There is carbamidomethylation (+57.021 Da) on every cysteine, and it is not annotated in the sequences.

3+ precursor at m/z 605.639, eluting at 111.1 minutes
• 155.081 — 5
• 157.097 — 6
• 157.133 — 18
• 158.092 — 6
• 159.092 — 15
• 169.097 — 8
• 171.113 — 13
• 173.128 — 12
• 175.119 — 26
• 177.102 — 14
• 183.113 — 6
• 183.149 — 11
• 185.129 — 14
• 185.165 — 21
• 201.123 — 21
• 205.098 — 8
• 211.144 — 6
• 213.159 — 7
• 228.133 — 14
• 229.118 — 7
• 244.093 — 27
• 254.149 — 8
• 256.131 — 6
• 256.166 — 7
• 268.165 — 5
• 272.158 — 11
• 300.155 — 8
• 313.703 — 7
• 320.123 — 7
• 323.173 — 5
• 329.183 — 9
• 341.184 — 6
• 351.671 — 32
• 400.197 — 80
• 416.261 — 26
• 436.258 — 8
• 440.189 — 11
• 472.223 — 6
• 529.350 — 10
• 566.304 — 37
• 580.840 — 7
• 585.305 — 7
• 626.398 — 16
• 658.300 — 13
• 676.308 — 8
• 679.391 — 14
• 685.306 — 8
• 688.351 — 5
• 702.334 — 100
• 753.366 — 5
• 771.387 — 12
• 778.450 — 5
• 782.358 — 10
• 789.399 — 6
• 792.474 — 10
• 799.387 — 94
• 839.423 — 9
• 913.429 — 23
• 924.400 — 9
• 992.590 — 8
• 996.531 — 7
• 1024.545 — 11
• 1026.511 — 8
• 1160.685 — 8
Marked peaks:
175.12: y1 +R
702.33: y6
351.67: y6 2+
799.39: y7 +P
400.20: y7 2+
913.43: y8 +N
1026.51: y9 +I
171.11: b2 +IG
272.16: b3 +T
676.31: b6 +MWS
789.40: b7 +I
158.09: y1-NH3
685.31: y6-NH3
782.36: y7-NH3
254.15: b3-H2O
658.30: b6-H2O
771.39: b7-H2O
155.08: int PG
173.13: int SI-CO
183.11: int SI-H2O
201.12: int SI
228.13: int IN
159.09: immonium W
Possible identities:
* IGTMWSIINPPGCVNR - almost certain
Molecular formula: C79H127N23O22S2
Calculated mass: 1813.8967 Da
Intensity explained: 55%
Backbone bonds with an ion: 8 of 15
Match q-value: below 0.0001
Protein match: Uncharacterized protein (SPO1996, Q5LRX5)
Protein positions: 165-180
Organism: Ruegeria pomeroyi
Order taken from the database: I1-G2, M4-S6, P11-N15
Another precursor seems to contribute: AGDLADLPASLILPQGHK, 3+, precursor 606.00. Ions: b3 244.09, y5 566.30, y6 679.39, y7 792.47, y9 992.59, y11 1160.69

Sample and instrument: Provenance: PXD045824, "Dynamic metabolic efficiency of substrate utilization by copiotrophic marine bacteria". Organisms in this study: Alteromonas macleodii and Ruegeria pomeroyi DSS-3. Conditions of this sample: strain: DSS-3; material: cells; medium: glucose + acetate. The proteins were cleaved with trypsin. Note that the instrument was Orbitrap Fusion.